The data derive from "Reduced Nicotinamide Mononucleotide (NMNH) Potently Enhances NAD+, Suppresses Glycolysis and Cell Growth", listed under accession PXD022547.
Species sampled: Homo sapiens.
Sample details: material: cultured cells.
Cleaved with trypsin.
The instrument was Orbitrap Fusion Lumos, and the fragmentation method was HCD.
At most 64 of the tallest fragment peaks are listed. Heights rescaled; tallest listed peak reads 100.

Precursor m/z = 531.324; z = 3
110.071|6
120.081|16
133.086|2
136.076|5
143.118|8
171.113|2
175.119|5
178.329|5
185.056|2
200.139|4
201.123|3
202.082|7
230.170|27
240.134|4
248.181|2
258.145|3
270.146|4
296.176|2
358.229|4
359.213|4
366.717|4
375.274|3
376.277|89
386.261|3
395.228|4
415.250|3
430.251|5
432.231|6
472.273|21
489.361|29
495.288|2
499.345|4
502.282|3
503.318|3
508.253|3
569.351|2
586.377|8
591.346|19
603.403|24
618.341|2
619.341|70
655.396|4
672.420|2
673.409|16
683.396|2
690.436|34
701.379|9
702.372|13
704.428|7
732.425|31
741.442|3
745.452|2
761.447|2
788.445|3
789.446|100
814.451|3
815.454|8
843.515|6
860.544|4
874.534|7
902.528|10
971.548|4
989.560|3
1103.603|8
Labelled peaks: 120.081 = F immonium | 143.118 = LG-CO internal | 171.113 = LG internal | 201.123 = LS internal | 202.082 = SN internal | 230.170 = intact tag | 240.134 = GLS-H2O internal | 258.145 = GLS internal | 358.229 = b1 | 376.277 = y1 | 415.250 = b2 | 472.273 = b3 | 489.361 = y2 | 586.377 = y3-NH3 | 591.346 = a4 | 603.403 = y3 | 619.341 = b4 | 672.420 = y4-H2O | 673.409 = y4-NH3 | 690.436 = y4 | 704.428 = a5 | 732.425 = b5 | 761.447 = a6 | 789.446 = b6 | 843.515 = y6-NH3 | 860.544 = y6 | 874.534 = a7 | 902.528 = b7 | 971.548 = b8-H2O | 989.560 = b8 | 1103.603 = b9
Potential peptides: {"[TMT6plex]-QGGFLGLSNIK[TMT6plex]": "very strong, 99%"}
Mods: a TMT 6/10/11-plex tag on the N-terminus and a TMT 6/10/11-plex tag on K11 | Formula: C67[13C]8H124N16[15N]2O19 | Matched intensity: 81% | Bond coverage: 10 of 10 | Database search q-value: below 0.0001 | Precursor neutral mass: 1590.950 Da | Stretches of unproven order: none